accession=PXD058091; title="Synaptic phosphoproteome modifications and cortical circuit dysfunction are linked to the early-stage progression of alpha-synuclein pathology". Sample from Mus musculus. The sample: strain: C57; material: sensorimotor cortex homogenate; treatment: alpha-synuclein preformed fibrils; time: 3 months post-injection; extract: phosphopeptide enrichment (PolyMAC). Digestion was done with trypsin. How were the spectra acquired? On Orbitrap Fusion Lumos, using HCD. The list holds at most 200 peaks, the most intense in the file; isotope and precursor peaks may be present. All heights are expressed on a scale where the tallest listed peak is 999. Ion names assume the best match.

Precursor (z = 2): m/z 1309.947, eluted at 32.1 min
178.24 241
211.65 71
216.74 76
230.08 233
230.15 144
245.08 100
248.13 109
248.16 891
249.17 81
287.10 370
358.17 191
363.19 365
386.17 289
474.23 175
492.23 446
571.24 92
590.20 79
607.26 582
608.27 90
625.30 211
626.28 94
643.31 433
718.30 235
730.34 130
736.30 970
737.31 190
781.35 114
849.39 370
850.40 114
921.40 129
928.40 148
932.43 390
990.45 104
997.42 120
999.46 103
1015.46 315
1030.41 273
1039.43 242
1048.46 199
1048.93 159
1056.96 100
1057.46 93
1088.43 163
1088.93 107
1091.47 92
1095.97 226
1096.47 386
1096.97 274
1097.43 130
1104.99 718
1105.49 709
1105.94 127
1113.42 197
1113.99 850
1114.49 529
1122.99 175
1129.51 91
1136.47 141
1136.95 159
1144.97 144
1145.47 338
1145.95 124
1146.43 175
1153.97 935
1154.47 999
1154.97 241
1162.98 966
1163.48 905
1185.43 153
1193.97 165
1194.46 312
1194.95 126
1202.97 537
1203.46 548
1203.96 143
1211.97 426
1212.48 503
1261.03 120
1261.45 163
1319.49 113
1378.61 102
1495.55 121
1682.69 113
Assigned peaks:
248.16,y2
363.19,y3
492.23,y4
607.26,y5
736.30,y6
849.39,y7
1030.41,y8
230.08,b2
287.10,b3
386.17,b4
643.31,b6
730.34,b7
1113.42,b10
230.15,y2-H2O
474.23,y4-H2O
718.30,y6-H2O
932.43,y8-H3PO4
625.30,b6-H2O
626.28,b6-NH3
928.40,b9-H3PO4
249.17,y2 isotope
608.27,y5 isotope
737.31,y6 isotope
850.40,y7 isotope
Peptide candidates:
- NDGVKESS[Phospho]EST[Phospho]NT[Phospho]T[Phospho]IEDEDTK, 0.40
- NDGVKESS[Phospho]ES[Phospho]T[Phospho]NTT[Phospho]IEDEDTK, 0.35
- NDGVKESS[Phospho]ES[Phospho]TNT[Phospho]T[Phospho]IEDEDTK, 0.15
Positional isomers that this scan does not fully resolve.
Species: Mus musculus; Observed mass: 2617.879 Da